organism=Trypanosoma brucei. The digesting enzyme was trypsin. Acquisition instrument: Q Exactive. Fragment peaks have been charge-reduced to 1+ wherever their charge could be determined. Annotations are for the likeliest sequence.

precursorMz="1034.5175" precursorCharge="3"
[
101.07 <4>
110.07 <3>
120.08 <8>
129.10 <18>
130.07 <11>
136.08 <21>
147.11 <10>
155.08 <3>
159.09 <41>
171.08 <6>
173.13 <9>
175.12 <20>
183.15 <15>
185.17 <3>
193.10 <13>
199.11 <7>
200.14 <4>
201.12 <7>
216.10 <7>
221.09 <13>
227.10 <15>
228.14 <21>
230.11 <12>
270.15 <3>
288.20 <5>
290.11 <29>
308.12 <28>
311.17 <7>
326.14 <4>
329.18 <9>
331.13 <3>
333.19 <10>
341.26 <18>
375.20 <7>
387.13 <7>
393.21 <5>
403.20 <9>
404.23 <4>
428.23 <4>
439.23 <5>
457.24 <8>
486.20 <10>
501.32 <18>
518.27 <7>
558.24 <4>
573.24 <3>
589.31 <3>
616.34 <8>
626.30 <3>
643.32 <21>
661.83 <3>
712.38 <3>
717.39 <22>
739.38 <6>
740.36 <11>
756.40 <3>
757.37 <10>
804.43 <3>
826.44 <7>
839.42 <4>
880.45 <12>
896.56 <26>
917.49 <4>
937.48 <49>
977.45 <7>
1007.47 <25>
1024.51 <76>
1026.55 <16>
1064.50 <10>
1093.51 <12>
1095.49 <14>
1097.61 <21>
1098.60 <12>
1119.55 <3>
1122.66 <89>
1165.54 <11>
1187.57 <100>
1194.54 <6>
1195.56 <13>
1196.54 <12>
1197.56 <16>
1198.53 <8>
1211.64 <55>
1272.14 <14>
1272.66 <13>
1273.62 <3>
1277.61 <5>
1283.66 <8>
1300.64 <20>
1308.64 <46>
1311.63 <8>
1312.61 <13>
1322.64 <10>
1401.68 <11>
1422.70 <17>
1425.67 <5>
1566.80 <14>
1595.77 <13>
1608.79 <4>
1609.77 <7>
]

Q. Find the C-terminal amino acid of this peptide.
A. Arginine, written R.

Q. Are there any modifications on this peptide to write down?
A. Yes, modified as follows: carbamidomethylation on C6.

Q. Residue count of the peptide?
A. It contains 28 residues.

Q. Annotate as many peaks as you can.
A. 175.12 -> y1 +R; 288.20 -> y2 +I; 501.32 -> y4 +NV; 616.34 -> y5 +D; 717.39 -> y6 +T; 880.45 -> y7 +Y; 937.48 -> y8 +G; 1024.51 -> y9 +S; 1187.57 -> y10 +Y; 1300.64 -> y11 +L; 1401.68 -> y12 +T; 341.26 -> b3 +KIV; 826.44 -> b7; 457.24 -> b8^2 +S; 1026.55 -> b9 +I; 1097.61 -> b10 +A; 1283.66 -> b11 +W; 1007.47 -> y9-NH3; 712.38 -> b13-H2O^2; 1595.77 -> b15-H2O; 290.11 -> YSG-H2O internal; 308.12 -> YSG internal; 331.13 -> TDN internal; 387.13 -> PEC(+57.02) internal; 486.20 -> VPEC(+57.02) internal; 573.24 -> PEC(+57.02)VS internal; 136.08 -> imm(Y); 159.09 -> imm(W)

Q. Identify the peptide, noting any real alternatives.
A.
  KIVPEC(+57.02)VSIAWSADGSTLYSGYTDNVIR: 99%

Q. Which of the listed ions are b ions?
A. b3, b7, b8, b9, b10 and b11.

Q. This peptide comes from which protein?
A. Small ribosomal subunit protein RACK1 (P69103), residues 283 to 310.

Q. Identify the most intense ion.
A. That peak, m/z 1187.57, is y10: the last 10 residues (YSGYTDNVIR), charge 1+.

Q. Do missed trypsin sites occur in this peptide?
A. After K1; 1 in total.